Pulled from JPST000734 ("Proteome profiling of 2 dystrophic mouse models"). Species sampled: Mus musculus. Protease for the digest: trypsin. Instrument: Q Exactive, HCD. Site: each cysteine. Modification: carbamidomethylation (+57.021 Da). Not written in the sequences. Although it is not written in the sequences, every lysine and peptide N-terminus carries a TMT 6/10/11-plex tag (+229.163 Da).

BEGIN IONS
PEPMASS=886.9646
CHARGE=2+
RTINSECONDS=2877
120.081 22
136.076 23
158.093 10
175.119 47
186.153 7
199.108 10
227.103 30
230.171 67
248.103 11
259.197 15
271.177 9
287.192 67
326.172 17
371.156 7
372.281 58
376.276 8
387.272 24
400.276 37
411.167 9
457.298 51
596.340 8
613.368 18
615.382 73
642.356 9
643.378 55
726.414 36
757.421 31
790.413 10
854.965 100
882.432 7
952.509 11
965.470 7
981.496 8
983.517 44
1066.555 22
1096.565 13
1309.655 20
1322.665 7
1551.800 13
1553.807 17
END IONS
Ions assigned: y1+ = 175.119, y3+ = 387.272, y5+ = 613.368, y7+ = 757.421, y9+ = 983.517, b1+ = 287.192, b2+ = 400.276, b3+ = 457.298, b4+ = 643.378, b5+ = 790.413, y1-NH3+ = 158.093, y2-NH3+ = 271.177, y5-NH3+ = 596.340, y10-CH4SO+ = 1066.555, y12-CH4SO+ = 1309.655, b5-CH4SO+ = 726.414, b7-CH4SO+ = 952.509, b9-CH4SO+ = 1096.565, b11-CH4SO+ = 1322.665, a1+ = 259.197, a2+ = 372.281, a4+ = 615.382, precursor-CH4SO++ = 854.965, internal PE-CO = 199.108, internal PE = 227.103, internal PEV = 326.172, internal PEGS = 371.156, intact tag = 230.171
Assignment: GIGWM[Oxidation]PEGSPEVLR (99%)
PTMs: oxidation on M5; Formula: C76[13C]4H126N19[15N]O23S; Calculated monoisotopic mass: 1771.9130 Da; Mass error: +0.9 ppm; Backbone bonds with an ion: 9 of 13; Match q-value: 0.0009; Protein's organism: Mus musculus